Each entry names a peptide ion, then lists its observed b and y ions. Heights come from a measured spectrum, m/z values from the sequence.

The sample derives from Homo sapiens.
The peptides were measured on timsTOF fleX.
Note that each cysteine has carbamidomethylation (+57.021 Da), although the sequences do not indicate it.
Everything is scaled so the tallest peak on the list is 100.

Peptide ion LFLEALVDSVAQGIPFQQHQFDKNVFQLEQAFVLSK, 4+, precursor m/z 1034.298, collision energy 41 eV
    261.16 52.88 "b2"
    347.23 39.14 "y3"
    503.29 36.96 "b4"
    574.32 47.09 "b5"
    687.41 16.66 "b6"
    786.48 100.00 "b7"
    792.46 16.66 "y7"
    901.50 18.12 "b8"
    921.50 22.46 "y8"
    988.53 47.09 "b9"
    1021.04 18.12 "y17²⁺"
    1034.59 8.70 "y9"
    1153.60 60.16 "y19²⁺"
    1158.64 9.42 "b11"
    1286.70 25.37 "b12"
    1456.80 28.27 "b14"

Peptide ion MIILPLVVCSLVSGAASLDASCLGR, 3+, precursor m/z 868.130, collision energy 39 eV
    245.13 80.22 "b2"
    358.22 91.11 "b3"
    471.30 45.55 "b4"
    505.26 97.07 "y4"
    568.35 68.34 "b5"
    592.29 40.61 "y5"
    632.80 56.47 "y13²⁺"
    663.32 61.38 "y6"
    778.35 50.50 "y7"
    780.51 39.61 "b7"
    879.57 55.47 "b8"
    891.44 100.00 "y8"
    911.94 43.56 "y18²⁺"
    978.47 72.32 "y9"
    1039.60 80.22 "b9"
    1049.50 22.78 "y10"
    1066.55 67.35 "y21²⁺"
    1126.64 31.69 "b10"
    1179.63 44.56 "y23²⁺"
    1239.72 39.61 "b11"
    1264.59 41.60 "y13"
    1363.66 71.33 "y14"

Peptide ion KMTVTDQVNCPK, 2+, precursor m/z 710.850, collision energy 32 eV
    361.19 80.52 "b3"
    518.24 57.52 "y4"
    617.31 72.56 "y5"
    676.33 54.88 "b6"
    745.37 64.60 "y6"
    804.39 48.68 "b7"
    860.39 48.68 "y7"
    903.46 85.84 "b8"
    961.44 100.00 "y8"
    1060.51 53.08 "y9"
    1161.56 50.44 "y10"
    1274.59 28.32 "b11"
    1292.60 34.52 "y11"

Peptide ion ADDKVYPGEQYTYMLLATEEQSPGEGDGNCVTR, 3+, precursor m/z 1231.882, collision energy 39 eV
    375.24 40.36 "y3"
    581.25 83.35 "y11²⁺"
    649.31 57.03 "y5"
    692.33 74.56 "b6"
    706.33 47.36 "y6"
    868.36 92.97 "y16²⁺"
    903.88 50.00 "y17²⁺"
    1161.50 53.52 "y11"
    1164.02 100.00 "y21²⁺"
    1248.53 25.44 "y12"
    1501.66 45.61 "y27²⁺"

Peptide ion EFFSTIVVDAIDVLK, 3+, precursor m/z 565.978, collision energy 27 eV
    277.12 32.91 "b2"
    359.27 40.65 "y3"
    424.19 59.38 "b3"
    436.76 63.23 "y8²⁺"
    474.29 29.03 "y4"
    587.38 38.06 "y5"
    612.27 42.58 "b5"
    658.41 50.98 "y6"
    725.35 42.58 "b6"
    773.44 99.37 "y7"
    824.42 14.20 "b7"
    872.51 100.00 "y8"
    971.58 43.87 "y9"
    1038.51 21.29 "b9"

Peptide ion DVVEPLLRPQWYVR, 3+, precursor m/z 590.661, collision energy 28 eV
    314.17 22.51 "b3"
    502.77 18.44 "y7²⁺"
    559.32 33.57 "y8²⁺"
    615.86 35.79 "y9²⁺"
    623.33 14.03 "y4"
    664.39 100.00 "y10²⁺"
    728.91 44.29 "y11²⁺"
    778.44 50.20 "y12²⁺"
    827.98 36.16 "y13²⁺"
    848.44 18.82 "y6"
    1004.54 9.59 "y7"

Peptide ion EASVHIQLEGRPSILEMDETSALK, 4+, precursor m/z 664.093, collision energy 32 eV
    418.27 56.20 "y4"
    519.31 100.00 "y5"
    524.25 26.29 "b5"
    648.36 23.19 "y6"
    763.38 48.46 "y7"
    765.39 46.90 "b7"
    823.92 25.78 "y15²⁺"
    880.47 26.29 "b16²⁺"
    888.45 47.95 "y16²⁺"
    894.42 24.74 "y8"
    944.99 32.47 "y17²⁺"
    1023.47 29.37 "y9"